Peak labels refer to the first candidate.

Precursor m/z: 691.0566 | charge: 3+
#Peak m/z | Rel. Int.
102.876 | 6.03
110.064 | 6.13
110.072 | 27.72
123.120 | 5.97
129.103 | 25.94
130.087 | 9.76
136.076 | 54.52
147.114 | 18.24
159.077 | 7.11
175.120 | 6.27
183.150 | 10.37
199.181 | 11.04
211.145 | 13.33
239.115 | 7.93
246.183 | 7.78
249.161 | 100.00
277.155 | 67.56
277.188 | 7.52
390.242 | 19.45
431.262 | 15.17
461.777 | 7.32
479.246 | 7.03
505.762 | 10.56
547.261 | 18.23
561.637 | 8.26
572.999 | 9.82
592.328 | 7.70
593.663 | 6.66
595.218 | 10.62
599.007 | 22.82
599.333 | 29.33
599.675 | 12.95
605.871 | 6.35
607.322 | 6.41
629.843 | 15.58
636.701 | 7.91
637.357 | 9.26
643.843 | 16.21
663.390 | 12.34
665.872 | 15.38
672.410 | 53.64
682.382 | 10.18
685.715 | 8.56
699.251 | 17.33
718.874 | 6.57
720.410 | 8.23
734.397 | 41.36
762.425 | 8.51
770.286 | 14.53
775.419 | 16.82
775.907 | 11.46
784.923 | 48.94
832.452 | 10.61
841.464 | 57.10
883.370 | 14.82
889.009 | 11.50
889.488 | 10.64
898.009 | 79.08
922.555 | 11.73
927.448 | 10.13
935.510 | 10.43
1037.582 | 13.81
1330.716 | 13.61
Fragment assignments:
147.114 y1 +K
246.183 y2 +V
431.262 y4 +GQ
672.410 y7 +GAL
922.555 y9 +HI
461.777 y9^2
1037.582 y10 +D
637.357 y12^2 +HV
1330.716 y13 +G
665.872 y13^2
734.397 y14^2 +H
784.923 y15^2 +T
841.464 y16^2 +L
898.009 y17^2 +I
599.007 y17^3
636.701 y18^3 +I
277.155 b2 +YI
390.242 b3 +I
935.510 b8
643.843 b11^2 +VDH
129.103 y1-18
130.087 y1-17
775.907 y15-18^2
832.452 y16-18^2
889.009 y17-18^2
889.488 y17-17^2
249.161 a2
239.115 int. TH
110.072 imm H
136.076 imm Y
First choice: YIILTHGHVDHIGALGQVK [confident]
Modified residues: none
Elemental formula: C95H151N27O25
Error: +5.1 ppm
Bond coverage: 15 of 18
Protein match: Glyoxylase, beta-lactamase superfamily II (SAMN02745219_02307, A0A1M6IEQ9)

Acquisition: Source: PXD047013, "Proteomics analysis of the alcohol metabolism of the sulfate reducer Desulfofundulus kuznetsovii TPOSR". The biological material was derived from Desulfofundulus sp. TPOSR. Protease used: trypsin. Fragmentation was carried out by HCD, with Orbitrap Exploris 480 as the instrument.